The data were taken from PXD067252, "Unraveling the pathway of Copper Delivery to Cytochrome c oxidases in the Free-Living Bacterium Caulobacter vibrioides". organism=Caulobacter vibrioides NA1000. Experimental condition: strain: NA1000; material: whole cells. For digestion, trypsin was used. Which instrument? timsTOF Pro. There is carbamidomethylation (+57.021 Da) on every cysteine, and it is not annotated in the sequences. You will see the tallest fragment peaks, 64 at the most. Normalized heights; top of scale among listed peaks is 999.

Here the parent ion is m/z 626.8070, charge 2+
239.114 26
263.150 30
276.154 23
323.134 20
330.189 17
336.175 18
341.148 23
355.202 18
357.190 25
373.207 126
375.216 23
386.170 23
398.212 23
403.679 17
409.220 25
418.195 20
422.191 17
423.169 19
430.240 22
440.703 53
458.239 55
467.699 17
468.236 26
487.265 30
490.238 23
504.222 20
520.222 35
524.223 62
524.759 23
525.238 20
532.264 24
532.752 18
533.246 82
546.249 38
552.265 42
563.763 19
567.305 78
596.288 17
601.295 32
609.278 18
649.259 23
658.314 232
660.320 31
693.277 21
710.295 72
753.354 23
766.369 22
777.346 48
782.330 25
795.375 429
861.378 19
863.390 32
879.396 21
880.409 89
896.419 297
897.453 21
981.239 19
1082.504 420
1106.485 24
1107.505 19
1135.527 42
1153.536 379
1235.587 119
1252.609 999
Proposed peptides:
- VAWTHGNNPEK, 0.99
PTMs: none
Theoretical neutral mass: 1251.5996 Da
Precursor error: -0.1 ppm
Matched intensity: 75%
Cleavages seen: 10 of 10
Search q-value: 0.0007
From protein: Small ribosomal subunit protein bS16 (rpsP, B8GVS9)
Position in protein: 82-92
Taxon: Caulobacter vibrioides
Neutral mass: 1251.599 Da
Order taken from the database: none
Identified fragments:
239.114: int TH
276.154: y2
323.134: int NPE-H2O
341.148: int NPE
355.202: y3-H2O
357.190: b3
373.207: y3
430.240: a4
440.703: b8++
458.239: b4
532.752: y9-H2O++
533.246: y9-NH3++
601.295: y5
658.314: y6
766.369: b7
795.375: y7
863.390: b8-NH3
879.396: y8-NH3
880.409: b8
896.419: y8
1082.504: y9
1106.485: b10
1135.527: y10-H2O
1153.536: y10
1252.609: p